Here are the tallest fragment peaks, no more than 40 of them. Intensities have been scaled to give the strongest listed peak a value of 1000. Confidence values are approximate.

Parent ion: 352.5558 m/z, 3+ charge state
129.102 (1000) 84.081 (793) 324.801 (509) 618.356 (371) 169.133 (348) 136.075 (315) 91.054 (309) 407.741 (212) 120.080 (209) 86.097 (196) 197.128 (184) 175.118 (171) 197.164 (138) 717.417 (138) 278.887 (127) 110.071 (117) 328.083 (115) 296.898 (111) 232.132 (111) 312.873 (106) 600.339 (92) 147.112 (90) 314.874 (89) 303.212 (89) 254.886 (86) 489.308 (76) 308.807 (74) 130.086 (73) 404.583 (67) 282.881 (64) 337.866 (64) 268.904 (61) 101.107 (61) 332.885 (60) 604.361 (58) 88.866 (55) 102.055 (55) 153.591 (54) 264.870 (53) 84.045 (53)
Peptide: KIPVESVKR (prob. 99%)
Modified residues: none
Precursor mass error: -4.1 ppm
Share of listed intensity explained: 33%
Backbone bonds with an ion: 6 of 8
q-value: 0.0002
Protein: Protein translocase subunit SecD (secD, A0A0K2GGE0)
Protein's organism: Nitrospira moscoviensis
Observed mass: 1054.646 Da
Peak annotations:
129.102 (1000)(?) 84.081 (793)(K-NH3 immonium) 324.801 (509)(?) 618.356 (371)(y5) 169.133 (348)(?) 136.075 (315)(?) 91.054 (309)(?) 407.741 (212)(y7 2+) 120.080 (209)(?) 86.097 (196)(L/I immonium) 197.128 (184)(?) 175.118 (171)(y1) 197.164 (138)(?) 717.417 (138)(y6) 278.887 (127)(?) 110.071 (117)(?) 328.083 (115)(?) 296.898 (111)(?) 232.132 (111)(?) 312.873 (106)(?) 600.339 (92)(y5-H2O) 147.112 (90)(?) 314.874 (89)(?) 303.212 (89)(y2) 254.886 (86)(?) 489.308 (76)(y4) 308.807 (74)(?) 130.086 (73)(?) 404.583 (67)(?) 282.881 (64)(?) 337.866 (64)(?) 268.904 (61)(?) 101.107 (61)(a1) 332.885 (60)(?) 604.361 (58)(?) 88.866 (55)(?) 102.055 (55)(E immonium) 153.591 (54)(?) 264.870 (53)(?) 84.045 (53)(E-H2O immonium)

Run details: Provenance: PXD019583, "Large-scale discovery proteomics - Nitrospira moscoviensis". Sample origin: Nitrospira moscoviensis. Recorded for this sample: run type: fraction series; strain: M-1; genome: NZ_CP011801.1; material: cells; medium: NOB mineral salts medium with nitrite; setting: membrane bioreactor, steady state; extract: soluble protein fraction, high pH reversed-phase fractionated; fraction: high pH fraction 5. Protease for the digest: trypsin. The mass spectrometer used for acquisition was Q Exactive.